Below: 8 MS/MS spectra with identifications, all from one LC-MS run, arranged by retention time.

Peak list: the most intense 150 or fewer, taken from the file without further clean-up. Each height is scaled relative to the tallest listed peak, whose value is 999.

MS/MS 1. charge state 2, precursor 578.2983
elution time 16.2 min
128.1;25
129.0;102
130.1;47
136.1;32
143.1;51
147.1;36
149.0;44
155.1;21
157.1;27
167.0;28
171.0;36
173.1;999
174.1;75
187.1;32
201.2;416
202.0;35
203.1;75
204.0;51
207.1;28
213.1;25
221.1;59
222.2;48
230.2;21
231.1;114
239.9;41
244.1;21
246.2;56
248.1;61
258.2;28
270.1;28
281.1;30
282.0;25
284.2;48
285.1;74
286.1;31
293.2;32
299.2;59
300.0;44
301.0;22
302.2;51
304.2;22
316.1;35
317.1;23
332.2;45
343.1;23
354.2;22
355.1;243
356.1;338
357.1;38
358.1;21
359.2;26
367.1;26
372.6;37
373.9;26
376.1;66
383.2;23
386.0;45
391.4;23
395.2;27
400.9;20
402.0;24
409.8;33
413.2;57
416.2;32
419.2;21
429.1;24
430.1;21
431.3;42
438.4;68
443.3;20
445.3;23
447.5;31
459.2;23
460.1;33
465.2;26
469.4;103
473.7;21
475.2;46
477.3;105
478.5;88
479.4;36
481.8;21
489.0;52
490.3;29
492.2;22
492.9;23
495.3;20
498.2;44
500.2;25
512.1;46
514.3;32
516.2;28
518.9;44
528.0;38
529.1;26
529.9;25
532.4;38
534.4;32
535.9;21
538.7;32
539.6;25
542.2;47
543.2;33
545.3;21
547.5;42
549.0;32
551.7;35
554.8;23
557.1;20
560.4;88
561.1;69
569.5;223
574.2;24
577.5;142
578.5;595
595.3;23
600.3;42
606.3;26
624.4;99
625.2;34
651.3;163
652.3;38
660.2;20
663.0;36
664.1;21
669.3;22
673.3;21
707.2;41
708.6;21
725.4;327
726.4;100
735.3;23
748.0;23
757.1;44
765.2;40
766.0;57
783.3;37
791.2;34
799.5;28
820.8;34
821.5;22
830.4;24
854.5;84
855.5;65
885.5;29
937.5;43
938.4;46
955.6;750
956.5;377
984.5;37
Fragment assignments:
147.1	y1
477.3	y4
624.4	y5
725.4	y6
854.5	y7
955.6	y8
201.2	b2
302.2	b3
431.3	b4
129.0	y1-H2O
231.1	y2-NH3
606.3	y5-H2O
937.5	y8-H2O
469.4	y8-H2O++
284.2	b3-H2O
413.2	b4-H2O
173.1	a2
651.3	a6
569.5	prec-H2O++
625.2	y5 13C
726.4	y6 13C
956.5	y8 13C
Suggested sequence: TVTQ(deam)TFTQTK (confidence 99%)
Mods: deamidation on Q4
Error: +0.1 ppm
Share of listed intensity explained: 43%
Bond coverage: 6 of 9
Stretches of unproven order: T1-V2, T7-T9

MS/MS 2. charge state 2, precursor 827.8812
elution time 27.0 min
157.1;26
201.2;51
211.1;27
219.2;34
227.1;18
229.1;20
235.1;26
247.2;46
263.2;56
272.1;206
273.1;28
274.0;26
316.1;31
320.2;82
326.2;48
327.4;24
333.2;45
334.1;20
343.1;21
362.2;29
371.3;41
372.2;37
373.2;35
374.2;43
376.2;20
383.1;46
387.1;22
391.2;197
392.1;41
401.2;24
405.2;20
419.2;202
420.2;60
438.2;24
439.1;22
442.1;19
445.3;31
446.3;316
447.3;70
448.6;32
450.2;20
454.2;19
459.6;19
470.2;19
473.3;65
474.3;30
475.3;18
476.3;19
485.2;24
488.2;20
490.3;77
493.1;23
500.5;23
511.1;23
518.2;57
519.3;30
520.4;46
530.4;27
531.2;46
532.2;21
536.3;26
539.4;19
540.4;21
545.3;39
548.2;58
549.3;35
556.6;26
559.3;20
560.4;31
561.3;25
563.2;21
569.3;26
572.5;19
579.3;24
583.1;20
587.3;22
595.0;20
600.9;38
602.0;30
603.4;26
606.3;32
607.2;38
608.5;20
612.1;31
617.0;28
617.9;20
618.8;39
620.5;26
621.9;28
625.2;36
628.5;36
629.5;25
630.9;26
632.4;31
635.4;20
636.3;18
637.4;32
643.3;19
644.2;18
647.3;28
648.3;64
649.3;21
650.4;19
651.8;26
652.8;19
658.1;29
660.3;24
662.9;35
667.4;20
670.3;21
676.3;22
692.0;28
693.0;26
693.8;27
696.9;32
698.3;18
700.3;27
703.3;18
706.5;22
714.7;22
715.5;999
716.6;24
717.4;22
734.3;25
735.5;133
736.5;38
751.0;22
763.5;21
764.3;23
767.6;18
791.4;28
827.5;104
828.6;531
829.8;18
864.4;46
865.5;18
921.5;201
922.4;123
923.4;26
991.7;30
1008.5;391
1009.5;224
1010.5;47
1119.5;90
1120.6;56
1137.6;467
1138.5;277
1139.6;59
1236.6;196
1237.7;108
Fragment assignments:
333.2	y3
446.3	y4
648.3	y6
735.5	y7
864.4	y8
921.5	y9
1008.5	y10
1137.6	y11
1236.6	y12
157.1	b2
272.1	b3
419.2	b4
518.2	b5
647.3	b6
791.4	b8
1119.5	y11-H2O
401.2	b4-H2O
391.2	a4
420.2	b4 13C
447.3	y4 13C
649.3	y6 13C
736.5	y7 13C
865.5	y8 13C
922.4	y9 13C
1009.5	y10 13C
1138.5	y11 13C
1237.7	y12 13C
Suggested sequence: VGDFVESGESSDIRTG (confidence 99%)
Mods: none
Error: -0.2 ppm
Share of listed intensity explained: 42%
Bond coverage: 11 of 15
Stretches of unproven order: V1-G2, S11-D12, R14-G16

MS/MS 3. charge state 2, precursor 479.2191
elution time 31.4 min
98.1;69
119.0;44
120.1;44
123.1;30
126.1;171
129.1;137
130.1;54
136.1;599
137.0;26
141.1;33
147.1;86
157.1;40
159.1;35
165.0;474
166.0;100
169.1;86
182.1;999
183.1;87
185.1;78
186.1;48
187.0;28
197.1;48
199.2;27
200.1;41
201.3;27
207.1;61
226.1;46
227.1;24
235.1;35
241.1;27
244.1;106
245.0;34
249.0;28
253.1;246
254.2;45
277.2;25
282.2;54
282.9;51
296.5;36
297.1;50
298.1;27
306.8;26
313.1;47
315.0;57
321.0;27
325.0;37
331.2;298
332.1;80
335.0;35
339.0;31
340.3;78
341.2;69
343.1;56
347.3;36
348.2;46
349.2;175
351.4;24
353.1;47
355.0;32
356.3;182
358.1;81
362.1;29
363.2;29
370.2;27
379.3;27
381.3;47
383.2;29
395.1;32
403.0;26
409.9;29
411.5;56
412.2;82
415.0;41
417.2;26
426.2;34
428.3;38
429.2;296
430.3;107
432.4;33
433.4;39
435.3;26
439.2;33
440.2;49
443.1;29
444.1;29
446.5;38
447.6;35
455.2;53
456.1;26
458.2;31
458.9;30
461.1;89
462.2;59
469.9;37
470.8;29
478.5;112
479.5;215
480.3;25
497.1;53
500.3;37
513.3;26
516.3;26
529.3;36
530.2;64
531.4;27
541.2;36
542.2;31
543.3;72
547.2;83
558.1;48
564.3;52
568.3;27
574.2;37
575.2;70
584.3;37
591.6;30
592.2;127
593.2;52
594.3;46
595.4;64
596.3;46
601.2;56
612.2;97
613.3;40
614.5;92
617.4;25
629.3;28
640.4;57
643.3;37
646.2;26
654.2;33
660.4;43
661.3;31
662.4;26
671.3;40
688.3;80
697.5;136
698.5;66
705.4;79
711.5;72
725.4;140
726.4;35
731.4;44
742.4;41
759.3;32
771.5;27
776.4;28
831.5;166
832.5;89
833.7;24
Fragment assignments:
182.1	y1
253.1	y2
529.3	y4
244.1	b2
358.1	b3
429.2	b4
592.2	b5
705.4	b6
776.4	b7
165.0	y1-NH3
226.1	b2-H2O
412.2	b4-NH3
575.2	b5-NH3
688.3	b6-NH3
759.3	b7-NH3
136.1	imm Y
430.3	b4 13C
593.2	b5 13C
Suggested sequence: NENAYLAY (confidence 99%)
Mods: none
Error: -0.3 ppm
Share of listed intensity explained: 34%
Bond coverage: 6 of 7
Stretches of unproven order: N1-E2

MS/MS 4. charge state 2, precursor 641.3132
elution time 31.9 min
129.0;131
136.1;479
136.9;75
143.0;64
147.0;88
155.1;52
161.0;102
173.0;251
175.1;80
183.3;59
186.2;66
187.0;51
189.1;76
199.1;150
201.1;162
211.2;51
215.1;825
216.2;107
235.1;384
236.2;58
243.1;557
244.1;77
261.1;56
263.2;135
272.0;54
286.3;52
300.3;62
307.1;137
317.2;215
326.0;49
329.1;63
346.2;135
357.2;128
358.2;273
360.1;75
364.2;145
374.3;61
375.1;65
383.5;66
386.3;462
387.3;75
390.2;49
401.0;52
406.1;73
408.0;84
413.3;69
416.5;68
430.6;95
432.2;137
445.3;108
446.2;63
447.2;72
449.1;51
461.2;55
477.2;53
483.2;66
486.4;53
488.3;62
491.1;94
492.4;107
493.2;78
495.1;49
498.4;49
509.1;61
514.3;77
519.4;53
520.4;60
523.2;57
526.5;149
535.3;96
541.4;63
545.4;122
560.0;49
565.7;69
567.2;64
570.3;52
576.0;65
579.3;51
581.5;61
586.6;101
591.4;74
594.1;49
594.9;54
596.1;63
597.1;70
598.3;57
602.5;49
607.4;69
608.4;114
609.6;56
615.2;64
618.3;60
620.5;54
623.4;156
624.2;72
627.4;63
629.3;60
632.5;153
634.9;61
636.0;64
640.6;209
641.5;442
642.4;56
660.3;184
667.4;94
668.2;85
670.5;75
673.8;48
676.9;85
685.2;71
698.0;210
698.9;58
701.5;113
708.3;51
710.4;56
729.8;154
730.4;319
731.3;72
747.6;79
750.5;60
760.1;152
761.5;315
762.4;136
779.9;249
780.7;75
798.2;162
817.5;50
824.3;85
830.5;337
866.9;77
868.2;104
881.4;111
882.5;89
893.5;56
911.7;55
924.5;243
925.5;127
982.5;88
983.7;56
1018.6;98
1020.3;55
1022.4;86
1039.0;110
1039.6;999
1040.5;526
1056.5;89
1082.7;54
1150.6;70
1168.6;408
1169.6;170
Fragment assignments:
147.0	y1
317.2	y3
432.2	y4
545.4	y5
660.3	y6
761.5	y7
924.5	y8
1039.6	y9
1168.6	y10
243.1	b2
358.2	b3
1022.4	b9
1150.6	y10-H2O
215.1	a2
632.5	prec-H2O++
136.1	imm Y
762.4	y7 13C
925.5	y8 13C
1040.5	y9 13C
1169.6	y10 13C
Suggested sequence: IEDYTDIN(deam)GIK (confidence 98%)
Mods: deamidation on N8
Error: -1.4 ppm
Share of listed intensity explained: 33%
Bond coverage: 10 of 10
Stretches of unproven order: none

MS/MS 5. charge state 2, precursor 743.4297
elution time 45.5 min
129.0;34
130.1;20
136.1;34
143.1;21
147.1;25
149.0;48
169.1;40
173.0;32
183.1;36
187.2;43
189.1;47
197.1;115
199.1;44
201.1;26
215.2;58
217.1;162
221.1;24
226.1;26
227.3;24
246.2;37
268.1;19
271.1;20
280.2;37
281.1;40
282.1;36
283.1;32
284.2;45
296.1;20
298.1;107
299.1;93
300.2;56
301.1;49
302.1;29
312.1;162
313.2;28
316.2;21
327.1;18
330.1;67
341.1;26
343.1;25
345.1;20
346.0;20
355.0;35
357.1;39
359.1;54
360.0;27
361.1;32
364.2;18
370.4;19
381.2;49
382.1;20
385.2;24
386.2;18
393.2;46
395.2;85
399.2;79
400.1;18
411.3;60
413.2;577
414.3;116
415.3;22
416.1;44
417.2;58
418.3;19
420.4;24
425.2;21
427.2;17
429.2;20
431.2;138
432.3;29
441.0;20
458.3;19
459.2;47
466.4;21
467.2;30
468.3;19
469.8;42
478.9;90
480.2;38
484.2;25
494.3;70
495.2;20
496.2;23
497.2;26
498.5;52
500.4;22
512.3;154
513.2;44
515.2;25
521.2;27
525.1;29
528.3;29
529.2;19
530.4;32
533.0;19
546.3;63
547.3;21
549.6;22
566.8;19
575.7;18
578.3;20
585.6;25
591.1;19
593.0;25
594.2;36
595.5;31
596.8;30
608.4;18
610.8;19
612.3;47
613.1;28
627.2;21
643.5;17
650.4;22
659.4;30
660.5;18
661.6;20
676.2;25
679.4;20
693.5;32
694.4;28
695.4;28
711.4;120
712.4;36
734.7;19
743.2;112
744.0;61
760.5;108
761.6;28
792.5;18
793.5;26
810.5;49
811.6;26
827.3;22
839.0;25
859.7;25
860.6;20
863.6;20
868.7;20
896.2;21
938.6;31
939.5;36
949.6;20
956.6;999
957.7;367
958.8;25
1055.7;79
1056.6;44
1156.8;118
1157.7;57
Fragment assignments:
147.1	y1
246.2	y2
459.2	y4
546.3	y5
659.4	y6
760.5	y7
956.6	y9
478.9	y9++
1055.7	y10
1156.8	y11
217.1	b2
330.1	b3
431.2	b4
530.4	b5
938.6	y9-H2O
939.5	y9-NH3
199.1	b2-H2O
312.1	b3-H2O
413.2	b4-H2O
512.3	b5-H2O
189.1	a2
414.3	b4-H2O 13C
432.3	b4 13C
513.2	b5-H2O 13C
547.3	y5 13C
761.6	y7 13C
957.7	y9 13C
1056.6	y10 13C
1157.7	y11 13C
Suggested sequence: DTITVPVTLSNVVK (confidence 99%)
Mods: none
Error: -0.1 ppm
Share of listed intensity explained: 48%
Bond coverage: 10 of 13
Stretches of unproven order: D1-T2, P6-V7, N11-V12

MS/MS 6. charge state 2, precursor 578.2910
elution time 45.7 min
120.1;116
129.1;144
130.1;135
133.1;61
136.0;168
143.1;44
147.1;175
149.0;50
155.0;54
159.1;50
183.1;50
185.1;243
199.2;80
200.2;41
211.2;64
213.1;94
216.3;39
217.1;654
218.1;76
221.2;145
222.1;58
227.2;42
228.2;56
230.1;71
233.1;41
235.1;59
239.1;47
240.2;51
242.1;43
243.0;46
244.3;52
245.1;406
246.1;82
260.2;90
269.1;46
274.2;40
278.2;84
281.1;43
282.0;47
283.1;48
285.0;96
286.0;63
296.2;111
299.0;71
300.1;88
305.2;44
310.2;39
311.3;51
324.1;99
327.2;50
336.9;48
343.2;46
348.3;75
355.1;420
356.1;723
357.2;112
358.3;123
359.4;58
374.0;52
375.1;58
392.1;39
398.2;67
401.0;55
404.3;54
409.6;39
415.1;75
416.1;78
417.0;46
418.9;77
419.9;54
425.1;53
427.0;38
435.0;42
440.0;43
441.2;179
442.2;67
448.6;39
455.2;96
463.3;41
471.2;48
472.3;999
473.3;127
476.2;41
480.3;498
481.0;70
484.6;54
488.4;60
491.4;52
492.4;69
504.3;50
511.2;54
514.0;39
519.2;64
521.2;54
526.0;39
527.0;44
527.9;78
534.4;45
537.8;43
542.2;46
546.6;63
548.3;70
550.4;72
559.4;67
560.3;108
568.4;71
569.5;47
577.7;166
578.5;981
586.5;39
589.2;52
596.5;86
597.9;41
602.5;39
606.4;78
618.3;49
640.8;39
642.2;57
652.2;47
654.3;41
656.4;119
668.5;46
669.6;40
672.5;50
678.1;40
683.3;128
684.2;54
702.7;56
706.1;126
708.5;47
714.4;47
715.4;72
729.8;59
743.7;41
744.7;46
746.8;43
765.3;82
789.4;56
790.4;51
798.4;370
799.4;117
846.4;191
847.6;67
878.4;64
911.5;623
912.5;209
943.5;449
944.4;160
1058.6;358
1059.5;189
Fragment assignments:
147.1	y1
278.2	y2
441.2	y3
683.3	y5
798.4	y6
911.5	y7
1058.6	y8
245.1	b2
358.3	b3
715.4	b6
878.4	b7
129.1	y1-H2O
260.2	y2-H2O
227.2	b2-H2O
455.2	b4-H2O
217.1	a2
120.1	imm F
136.0	imm Y
442.2	y3 13C
684.2	y5 13C
799.4	y6 13C
912.5	y7 13C
1059.5	y8 13C
Suggested sequence: PFIDLEYMK (confidence 99%)
Mods: none
Error: -0.6 ppm
Share of listed intensity explained: 28%
Bond coverage: 7 of 8
Stretches of unproven order: L5-E6

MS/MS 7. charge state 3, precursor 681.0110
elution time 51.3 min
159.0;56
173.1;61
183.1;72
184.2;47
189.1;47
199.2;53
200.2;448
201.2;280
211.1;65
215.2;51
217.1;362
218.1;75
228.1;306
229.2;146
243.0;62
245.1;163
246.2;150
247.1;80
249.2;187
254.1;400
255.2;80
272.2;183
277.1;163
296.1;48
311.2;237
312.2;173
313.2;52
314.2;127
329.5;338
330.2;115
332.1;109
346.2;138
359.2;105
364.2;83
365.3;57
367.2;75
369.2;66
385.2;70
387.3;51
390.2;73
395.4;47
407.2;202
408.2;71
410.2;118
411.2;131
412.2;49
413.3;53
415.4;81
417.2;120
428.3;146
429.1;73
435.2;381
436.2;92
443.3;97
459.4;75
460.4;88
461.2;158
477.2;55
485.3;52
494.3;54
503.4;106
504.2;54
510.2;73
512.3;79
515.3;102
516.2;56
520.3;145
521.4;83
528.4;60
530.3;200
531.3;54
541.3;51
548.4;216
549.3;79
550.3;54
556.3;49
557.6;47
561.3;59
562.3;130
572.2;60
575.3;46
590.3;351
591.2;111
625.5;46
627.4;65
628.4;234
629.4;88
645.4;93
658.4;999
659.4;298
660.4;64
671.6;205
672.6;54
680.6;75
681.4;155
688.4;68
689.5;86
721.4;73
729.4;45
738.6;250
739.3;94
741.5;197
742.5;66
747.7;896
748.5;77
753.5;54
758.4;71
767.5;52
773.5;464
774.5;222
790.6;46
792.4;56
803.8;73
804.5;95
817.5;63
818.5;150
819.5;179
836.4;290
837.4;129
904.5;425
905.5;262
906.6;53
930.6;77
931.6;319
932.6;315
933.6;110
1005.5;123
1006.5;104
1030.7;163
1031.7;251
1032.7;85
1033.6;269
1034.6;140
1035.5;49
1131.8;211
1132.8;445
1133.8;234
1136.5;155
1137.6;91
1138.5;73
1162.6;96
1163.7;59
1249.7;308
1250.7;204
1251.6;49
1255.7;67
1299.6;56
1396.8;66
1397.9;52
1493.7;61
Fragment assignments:
246.2	y2
359.2	y3
460.4	y4
561.3	y5
658.4	y6
773.5	y7
387.3	y7++
904.5	y8
1033.6	y9
1162.6	y10
1249.7	y11
1493.7	y13
747.7	y13++
159.0	b2
272.2	b3
435.2	b4
548.4	b5
645.4	b6
792.4	b7
228.1	y2-H2O
443.3	y4-NH3
738.6	y13-H2O++
254.1	b3-H2O
417.2	b4-H2O
530.3	b5-H2O
627.4	b6-H2O
407.2	a4
520.3	a5
436.2	b4 13C
531.3	b5-H2O 13C
549.3	b5 13C
659.4	y6 13C
774.5	y7 13C
905.5	y8 13C
1034.6	y9 13C
1163.7	y10 13C
1250.7	y11 13C
Suggested sequence: ASIYIPFSEQ(deam)MDPTTLVK (confidence 95%)
Mods: deamidation on Q10
Error: -0.7 ppm
Share of listed intensity explained: 39%
Bond coverage: 15 of 17
Stretches of unproven order: A1-S2, V17-K18

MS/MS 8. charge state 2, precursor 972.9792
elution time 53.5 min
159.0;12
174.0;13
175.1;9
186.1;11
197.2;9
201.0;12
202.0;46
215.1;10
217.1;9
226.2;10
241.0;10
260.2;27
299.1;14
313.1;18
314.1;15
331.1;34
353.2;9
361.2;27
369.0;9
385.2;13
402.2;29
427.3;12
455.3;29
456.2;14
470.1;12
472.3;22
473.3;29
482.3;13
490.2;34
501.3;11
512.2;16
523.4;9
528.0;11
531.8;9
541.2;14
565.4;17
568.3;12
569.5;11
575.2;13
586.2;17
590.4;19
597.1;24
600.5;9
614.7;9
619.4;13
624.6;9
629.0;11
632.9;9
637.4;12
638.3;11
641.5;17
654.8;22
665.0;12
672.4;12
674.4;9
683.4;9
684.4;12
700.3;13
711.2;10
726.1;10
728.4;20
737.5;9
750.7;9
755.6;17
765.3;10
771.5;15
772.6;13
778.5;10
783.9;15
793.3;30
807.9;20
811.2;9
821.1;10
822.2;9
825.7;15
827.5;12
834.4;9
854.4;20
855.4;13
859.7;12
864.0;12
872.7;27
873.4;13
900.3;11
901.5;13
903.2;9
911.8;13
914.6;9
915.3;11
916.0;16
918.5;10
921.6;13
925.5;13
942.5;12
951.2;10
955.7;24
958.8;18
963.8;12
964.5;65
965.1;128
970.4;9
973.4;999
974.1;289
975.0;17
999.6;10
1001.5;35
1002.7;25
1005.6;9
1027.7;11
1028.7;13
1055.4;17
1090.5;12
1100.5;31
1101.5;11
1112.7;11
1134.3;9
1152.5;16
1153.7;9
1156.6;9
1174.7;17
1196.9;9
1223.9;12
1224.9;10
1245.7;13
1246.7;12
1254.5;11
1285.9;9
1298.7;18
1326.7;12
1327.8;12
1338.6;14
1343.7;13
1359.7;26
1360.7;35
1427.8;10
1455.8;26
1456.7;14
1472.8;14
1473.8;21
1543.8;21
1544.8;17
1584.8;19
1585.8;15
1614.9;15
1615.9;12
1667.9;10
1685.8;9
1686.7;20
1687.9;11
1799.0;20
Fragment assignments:
260.2	y2
361.2	y3
490.2	y4
641.5	y5
827.5	y7
914.6	y8
1027.7	y9
1174.7	y10
1245.7	y11
1359.7	y12
1472.8	y13
1543.8	y14
1614.9	y15
807.9	y15++
872.7	y16++
916.0	y17++
202.0	b2
331.1	b3
402.2	b4
473.3	b5
586.2	b6
700.3	b7
771.5	b8
918.5	b9
1584.8	b15
1685.8	b16
1799.0	b17
472.3	y4-H2O
1156.6	y10-H2O
313.1	b3-H2O
385.2	b4-NH3
455.3	b5-H2O
568.3	b6-H2O
683.4	b7-NH3
1100.5	b11-H2O
1667.9	b16-H2O
672.4	a7
964.5	prec-H2O++
1246.7	y11 13C
1544.8	y14 13C
1585.8	b15 13C
1615.9	y15 13C
Suggested sequence: NSEAALNAFISSVEETLK with a sodium ion in place of a proton (+21.982 Da); the site is not settled (confidence 90%)

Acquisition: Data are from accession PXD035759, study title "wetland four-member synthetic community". The sample: organism: Ruminiclostridium cellulolyticum + Desulfovibrio vulgaris + Methanospirillum hungatei + Methanosaeta concilii; strain: H10 + Hildenborough + JF-1 + GP6; material: cells (quad-culture cell pellet); medium: modified VM medium with 10 g/L cellulose. Digested with trypsin. Acquired on LTQ Orbitrap Elite with HCD. The fragment scans are low resolution (about ±0.5 m/z).